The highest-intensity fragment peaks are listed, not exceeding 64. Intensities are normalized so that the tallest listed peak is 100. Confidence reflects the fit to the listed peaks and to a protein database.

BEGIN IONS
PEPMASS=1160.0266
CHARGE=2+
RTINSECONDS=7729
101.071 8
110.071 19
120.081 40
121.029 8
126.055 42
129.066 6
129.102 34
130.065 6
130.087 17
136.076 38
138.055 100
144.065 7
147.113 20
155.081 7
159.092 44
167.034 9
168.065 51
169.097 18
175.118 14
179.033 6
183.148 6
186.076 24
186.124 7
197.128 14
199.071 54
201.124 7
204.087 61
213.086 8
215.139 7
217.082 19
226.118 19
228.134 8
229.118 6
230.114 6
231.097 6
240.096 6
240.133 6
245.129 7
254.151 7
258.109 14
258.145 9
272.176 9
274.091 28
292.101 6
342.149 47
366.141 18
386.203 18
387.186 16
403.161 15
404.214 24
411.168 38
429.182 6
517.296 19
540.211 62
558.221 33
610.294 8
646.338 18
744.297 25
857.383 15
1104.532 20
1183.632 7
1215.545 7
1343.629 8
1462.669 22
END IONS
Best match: C(pyrocam)VVSEWITEQGSWQEIQEK
Estimated probability: 0.70
Competing matches: none found
Neutral mass: 2318.039 Da
Assigned peaks:
y1 147.11
y3 404.21
y4 517.30
y5 646.34
y9 1104.53
y12 1462.67
b3 342.15
b4 429.18
b5 558.22
b6 744.30
b7 857.38
b10 1215.55
y1-H2O 129.10
y1-NH3 130.09
y2-H2O 258.15
y3-H2O 386.20
y3-NH3 387.19
y11-H2O 1343.63
b4-H2O 411.17
b5-H2O 540.21
int. SEW 403.16
imm(Q) 101.07
imm(W) 159.09

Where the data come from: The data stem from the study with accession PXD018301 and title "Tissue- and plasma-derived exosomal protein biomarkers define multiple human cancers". Species in the dataset: Homo sapiens and Mus musculus. The study profiles the proteome of exosomes and exomeres from cancer cell lines, tissue explants, plasma and other bodily fluids to find pan-exosome markers and cancer-specific exosomal protein biomarkers. The sample: strain: Pan02 (pancreatic cancer cell line); material: exosomes from cell culture supernatant; extract: sequential ultracentrifugation, tryptic digest. Enzymatic digestion was performed using trypsin. Ions fragmented via HCD.